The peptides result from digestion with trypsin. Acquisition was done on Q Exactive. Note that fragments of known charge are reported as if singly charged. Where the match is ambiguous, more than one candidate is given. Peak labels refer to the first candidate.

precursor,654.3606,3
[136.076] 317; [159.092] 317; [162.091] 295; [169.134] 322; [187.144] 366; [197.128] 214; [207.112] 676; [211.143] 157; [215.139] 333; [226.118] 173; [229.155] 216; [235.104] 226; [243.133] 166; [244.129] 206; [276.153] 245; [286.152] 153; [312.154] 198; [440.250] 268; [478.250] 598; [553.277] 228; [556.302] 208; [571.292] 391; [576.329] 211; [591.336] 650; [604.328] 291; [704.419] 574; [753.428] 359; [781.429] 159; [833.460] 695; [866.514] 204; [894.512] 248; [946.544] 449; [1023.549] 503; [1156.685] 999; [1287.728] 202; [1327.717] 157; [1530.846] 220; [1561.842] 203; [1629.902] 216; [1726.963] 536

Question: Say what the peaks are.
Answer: {"276.153": "y2 +EK", "478.250": "y4 +TT", "591.336": "y5 +I", "704.419": "y6 +I", "833.460": "y7 +E", "946.544": "y8 +L", "1156.685": "y10 +PL", "1287.728": "y11 +M", "1530.846": "y13 +DK", "1629.902": "y14 +V", "1726.963": "y15 +P", "576.329": "y15^3", "235.104": "b2 +FS", "556.302": "b10-NH3^2", "207.112": "a2", "169.134": "int. PV-CO", "187.144": "int. IT-CO", "197.128": "int. PV", "211.143": "int. PL", "215.139": "int. IT", "243.133": "int. LE", "244.129": "int. DK", "312.154": "int. PVD", "440.250": "int. PVDK", "571.292": "int. PVDKM"}

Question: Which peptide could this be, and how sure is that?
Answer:
1) FSPVDKMPLLEIITTEK (0.99)